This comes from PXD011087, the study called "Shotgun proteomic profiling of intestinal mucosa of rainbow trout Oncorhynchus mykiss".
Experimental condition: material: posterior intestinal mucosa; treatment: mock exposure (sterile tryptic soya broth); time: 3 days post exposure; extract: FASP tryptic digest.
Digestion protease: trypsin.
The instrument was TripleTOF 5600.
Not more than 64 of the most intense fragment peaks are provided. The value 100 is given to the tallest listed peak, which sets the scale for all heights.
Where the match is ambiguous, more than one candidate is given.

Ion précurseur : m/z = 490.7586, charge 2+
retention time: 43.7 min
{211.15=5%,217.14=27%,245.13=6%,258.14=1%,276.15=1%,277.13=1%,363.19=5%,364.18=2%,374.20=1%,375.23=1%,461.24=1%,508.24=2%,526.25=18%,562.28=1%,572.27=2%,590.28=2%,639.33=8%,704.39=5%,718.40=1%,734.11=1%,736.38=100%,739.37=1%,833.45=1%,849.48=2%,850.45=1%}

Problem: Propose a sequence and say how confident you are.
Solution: MLPIYSEK, probability 0.99

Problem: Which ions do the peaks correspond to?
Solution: internal-LP 211.15; a2+ 217.14; b2+ 245.13; y2-H2O+ 258.14; y2+ 276.15; y3+ 363.19; internal-PIYS 461.24; y4-H2O+ 508.24; y4+ 526.25; internal-PIYSE 590.28; y5+ 639.33; y6+ 736.38; y7+ 849.48

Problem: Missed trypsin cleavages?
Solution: None.

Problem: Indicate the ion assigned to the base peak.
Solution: At m/z 736.38 the ion is y6+, which denotes the last 6 residues (PIYSEK), charge 1+.

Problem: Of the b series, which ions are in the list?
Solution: b2.